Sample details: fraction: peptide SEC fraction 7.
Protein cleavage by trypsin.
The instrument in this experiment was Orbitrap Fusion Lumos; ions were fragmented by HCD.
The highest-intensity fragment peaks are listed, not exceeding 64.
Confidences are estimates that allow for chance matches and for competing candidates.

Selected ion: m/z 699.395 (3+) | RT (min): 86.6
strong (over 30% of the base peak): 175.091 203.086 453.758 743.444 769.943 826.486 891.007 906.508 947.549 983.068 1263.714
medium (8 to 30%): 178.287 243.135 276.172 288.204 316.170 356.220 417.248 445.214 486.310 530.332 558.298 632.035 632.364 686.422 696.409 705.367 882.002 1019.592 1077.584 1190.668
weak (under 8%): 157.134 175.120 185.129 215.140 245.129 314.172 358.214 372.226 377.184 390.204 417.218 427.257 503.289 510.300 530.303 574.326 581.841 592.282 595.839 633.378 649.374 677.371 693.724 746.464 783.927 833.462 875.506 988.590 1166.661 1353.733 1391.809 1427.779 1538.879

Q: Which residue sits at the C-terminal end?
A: Arginine, symbol R.

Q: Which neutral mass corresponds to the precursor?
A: Take the m/z, subtract 1.00728, multiply what remains by 3, and you get 2095.163 Da.

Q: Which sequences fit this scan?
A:
1) MALELFKPFIYGK[Formyl]LELR, probable, 90%

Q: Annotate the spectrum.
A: 175.120: y1, 288.204: y2, 417.248: y3, 530.332: y4, 686.422: y5, 743.444: y6, 372.226: y6^2, 906.508: y7, 453.758: y7^2, 1019.592: y8, 510.300: y8^2, 1166.661: y9, 1263.714: y10, 632.364: y10^2, 1391.809: y11, 696.409: y11^2, 1538.879: y12, 769.943: y12^2, 826.486: y13^2, 891.007: y14^2, 947.549: y15^2, 632.035: y15^3, 983.068: y16^2, 203.086: b2, 316.170: b3, 445.214: b4, 558.298: b5, 705.367: b6, 833.462: b7, 1077.584: b9, 1190.668: b10, 595.839: b10^2, 1353.733: b11, 677.371: b11^2, 783.927: b13^2, 882.002: y14-H2O^2, 175.091: a2, 417.218: a4, 530.303: a5, 693.724: precursor-NH3^3, 157.134: int. AL-CO, 185.129: int. AL, 215.140: int. LE-CO, 243.135: int. LE, 245.129: int. PF, 276.172: int. FK, 314.172: int. ALE, 356.220: int. LEL, 358.214: int. PFI, 377.184: int. YGK[Formyl], 390.204: int. ELF, 427.257: int. ALEL, 486.310: int. LFKP, 503.289: int. LELF